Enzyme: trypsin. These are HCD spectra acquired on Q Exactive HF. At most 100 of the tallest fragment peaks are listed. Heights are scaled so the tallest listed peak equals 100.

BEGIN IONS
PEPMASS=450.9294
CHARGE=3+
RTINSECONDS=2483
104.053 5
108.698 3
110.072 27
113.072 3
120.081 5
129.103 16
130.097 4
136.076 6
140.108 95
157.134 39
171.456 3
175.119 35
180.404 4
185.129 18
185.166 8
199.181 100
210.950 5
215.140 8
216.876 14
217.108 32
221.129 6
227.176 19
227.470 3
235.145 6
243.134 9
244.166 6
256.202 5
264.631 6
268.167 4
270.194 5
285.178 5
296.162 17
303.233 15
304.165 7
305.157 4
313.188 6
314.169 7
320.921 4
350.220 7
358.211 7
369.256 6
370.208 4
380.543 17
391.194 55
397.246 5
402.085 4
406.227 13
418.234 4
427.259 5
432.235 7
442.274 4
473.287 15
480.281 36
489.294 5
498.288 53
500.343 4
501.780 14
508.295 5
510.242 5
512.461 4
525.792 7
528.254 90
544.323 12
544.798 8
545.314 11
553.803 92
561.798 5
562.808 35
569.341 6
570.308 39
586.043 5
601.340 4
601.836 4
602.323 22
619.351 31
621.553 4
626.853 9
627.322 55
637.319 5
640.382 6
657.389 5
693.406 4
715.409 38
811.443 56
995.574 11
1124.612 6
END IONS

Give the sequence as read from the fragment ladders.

The neutral mass is 1349.766 Da for the 3+ precursor at m/z 450.9294.

y ions read from the C-terminal end; the starting point is water plus a proton (19.018):
y1 175.119: +156.101 = R
y2 304.165: +129.046 = E
y3 391.194: +87.029 = S
y4 528.254: +137.060 = H
y5 627.322: +99.068 = V
y ion 811.443: +184.121 = a mass that would fit A + L/I
y ion 995.574: +184.131 = a mass that would fit A + L/I
y ion 1124.612: +129.038 = E
The gap from the last y ion to the whole peptide (MH+) is 226.16, which corresponds to possibly L/I + L/I

That gives {226.16}E{184.131}{184.121}VHSER; these steps do not settle the rest.

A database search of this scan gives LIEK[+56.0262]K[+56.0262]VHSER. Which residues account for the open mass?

226.16 Da is LI, whose residues add up to 226.168.
184.131 Da is K[+56.0262], whose residues add up to 184.121.
184.121 Da is K[+56.0262], whose residues add up to 184.121.
Peptide mass: 1349.767 Da (calculated).

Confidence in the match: 0.90
Fragment assignments:
110.07,Imm-H
175.12,y1
199.18,a2
215.14,IE-CO internal
227.18,b2
243.13,IE internal
264.63,y4^2
304.17,y2
305.16,y5-H2O^2
314.17,y5^2
391.19,y3
406.23,y6^2
427.26,IEK[+56.0262] internal
498.29,y7^2
510.24,y4-H2O
528.25,y4
553.80,y8-H2O^2
562.81,y8^2
619.35,y9^2
627.32,y5
811.44,y6
995.57,y7
1124.61,y8